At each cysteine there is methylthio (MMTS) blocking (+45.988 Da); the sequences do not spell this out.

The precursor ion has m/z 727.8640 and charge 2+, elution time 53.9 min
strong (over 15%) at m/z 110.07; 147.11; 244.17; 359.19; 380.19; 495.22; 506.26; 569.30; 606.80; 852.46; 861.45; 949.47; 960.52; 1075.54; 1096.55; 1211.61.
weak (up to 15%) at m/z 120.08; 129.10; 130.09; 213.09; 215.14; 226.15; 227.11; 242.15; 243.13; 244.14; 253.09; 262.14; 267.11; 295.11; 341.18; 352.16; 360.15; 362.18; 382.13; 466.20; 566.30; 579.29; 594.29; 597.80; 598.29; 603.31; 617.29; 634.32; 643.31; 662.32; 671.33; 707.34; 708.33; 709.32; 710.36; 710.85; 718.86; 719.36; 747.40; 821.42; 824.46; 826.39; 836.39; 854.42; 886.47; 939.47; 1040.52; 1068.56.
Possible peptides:
1) LEHDVNIQFPDK - 0.90
Mods: none
Precursor mass error: -4.6 ppm
Intensity explained: 64%
Protein match: Vigilin (Hdlbp, Q9Z1A6)
Protein positions: 1080-1091
Organism: Rattus norvegicus
Measured neutral mass: 1453.713 Da
Interpreted peaks: y_10²⁺ at 606.80, y_3 at 359.19, y_9 at 1075.54, H immonium at 110.07, y_4 at 506.26, b_9 at 1096.55, y_1 at 147.11, y_8 at 960.52, y_7 at 861.45, b_3 at 380.19, b_4 at 495.22, b_8 at 949.47, internal-HD at 253.09, b_6 at 708.33, b_7 at 821.42, y_1-H2O at 129.10, b_5 at 594.29, y_11²⁺ at 671.33, a_2 at 215.14, y_2 at 262.14, y_5 at 634.32, p-NH3²⁺ at 719.36, internal-FPD at 360.15, y_3-H2O at 341.18, y_11-H2O²⁺ at 662.32, F immonium at 120.08, y_6 at 747.40, y_10-NH3²⁺ at 598.29, internal-PD at 213.09, y_1-NH3 at 130.09, p-H2O²⁺ at 718.86, internal-EH at 267.11, y_5-NH3 at 617.29, b_2 at 243.13, b_3-H2O at 362.18, y_10-H2O²⁺ at 597.80, internal-HDV at 352.16, internal-EHD at 382.13, a_5 at 566.30, internal-HDVN at 466.20, internal-IQ at 242.15
Probable second peptide in the scan: SRPIDPSVPFDPK (2+), giving b_2 at 244.14, y_2 at 244.17, b_5 at 569.30, y_5 at 603.31, b_8 at 852.46, y_8 at 886.47, b_11 at 1211.61

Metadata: Sample from Rattus norvegicus. Recorded for this sample: strain: BXH6 recombinant inbred; material: liver; genotype: wild type. Protease: trypsin. Data were collected with HCD fragmentation on Orbitrap Exploris 480.